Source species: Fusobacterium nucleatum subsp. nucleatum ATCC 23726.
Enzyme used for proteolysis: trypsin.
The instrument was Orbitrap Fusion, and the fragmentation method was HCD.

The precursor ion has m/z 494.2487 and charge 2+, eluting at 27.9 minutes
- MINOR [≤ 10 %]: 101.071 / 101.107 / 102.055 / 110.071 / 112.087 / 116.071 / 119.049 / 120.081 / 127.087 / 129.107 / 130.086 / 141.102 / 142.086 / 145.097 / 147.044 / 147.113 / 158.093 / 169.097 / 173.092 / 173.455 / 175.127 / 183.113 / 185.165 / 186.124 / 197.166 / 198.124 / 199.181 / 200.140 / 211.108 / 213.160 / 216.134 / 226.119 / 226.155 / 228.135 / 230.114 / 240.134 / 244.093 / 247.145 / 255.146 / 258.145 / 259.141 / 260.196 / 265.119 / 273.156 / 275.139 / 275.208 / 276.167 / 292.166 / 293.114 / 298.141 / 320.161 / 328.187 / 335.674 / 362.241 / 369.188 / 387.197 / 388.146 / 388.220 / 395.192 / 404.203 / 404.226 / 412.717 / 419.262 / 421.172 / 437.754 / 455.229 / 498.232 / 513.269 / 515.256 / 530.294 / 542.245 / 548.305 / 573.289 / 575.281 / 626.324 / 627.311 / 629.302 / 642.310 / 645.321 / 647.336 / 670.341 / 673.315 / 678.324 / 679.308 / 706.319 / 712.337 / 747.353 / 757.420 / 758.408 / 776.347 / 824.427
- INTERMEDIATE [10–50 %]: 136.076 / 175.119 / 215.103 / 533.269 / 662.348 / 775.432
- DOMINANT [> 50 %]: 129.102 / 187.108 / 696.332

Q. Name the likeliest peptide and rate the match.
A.
- YKYEQTR (99%)

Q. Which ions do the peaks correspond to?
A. Imm-Q (101.071) | Imm-K (101.107) | Imm-E (102.055) | Imm-R-NH3 (112.087) | Imm-Y (136.076) | y1-NH3 (158.093) | y1 (175.119) | y2-NH3 (259.141) | b2-NH3 (275.139) | y2 (276.167) | b2 (292.166) | y3-NH3 (387.197) | y6-NH3(2+) (404.203) | y3 (404.226) | y6(2+) (412.717) | int YEQ (421.172) | b3 (455.229) | y4-H2O (515.256) | y4 (533.269) | y5-H2O (678.324) | y5-NH3 (679.308) | y5 (696.332) | b5 (712.337) | y6 (824.427)

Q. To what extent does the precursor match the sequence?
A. With a calculated m/z of 494.2483, the error comes to +0.7 ppm.

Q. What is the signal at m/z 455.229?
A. m/z 455.229 represents b3, namely the first 3 residues (YKY), charge 1+.